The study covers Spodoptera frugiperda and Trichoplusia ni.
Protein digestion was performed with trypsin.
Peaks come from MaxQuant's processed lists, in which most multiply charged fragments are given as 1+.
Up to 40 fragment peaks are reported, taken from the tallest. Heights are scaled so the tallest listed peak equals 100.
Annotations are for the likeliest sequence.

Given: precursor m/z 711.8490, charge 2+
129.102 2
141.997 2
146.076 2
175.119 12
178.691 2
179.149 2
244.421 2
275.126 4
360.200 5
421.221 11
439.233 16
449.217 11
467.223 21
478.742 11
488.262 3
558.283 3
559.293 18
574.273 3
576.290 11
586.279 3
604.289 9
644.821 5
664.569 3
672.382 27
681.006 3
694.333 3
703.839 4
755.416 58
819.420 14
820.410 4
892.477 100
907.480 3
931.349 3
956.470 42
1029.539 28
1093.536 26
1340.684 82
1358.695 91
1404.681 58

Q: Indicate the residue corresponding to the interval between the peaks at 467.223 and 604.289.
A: Taking the difference yields 137.066, in agreement with histidine (H), residue mass 137.059.

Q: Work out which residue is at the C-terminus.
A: R, arginine.

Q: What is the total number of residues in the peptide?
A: 12 residues.

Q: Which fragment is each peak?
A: 175.119 y1, 360.200 y3, 439.233 a4, 449.217 b4-H2O, 467.223 b4, 478.742 y8++, 488.262 y4, 559.293 y5, 576.290 a5, 586.279 b5-H2O, 604.289 b5, 672.382 y6, 755.416 y7-CH4SO, 819.420 y7, 892.477 y8-CH4SO, 956.470 y8, 1029.539 y9-CH4SO, 1093.536 y9

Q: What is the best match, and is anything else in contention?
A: ESLHHM[+15.9949]LAQGQR
How sure: 99%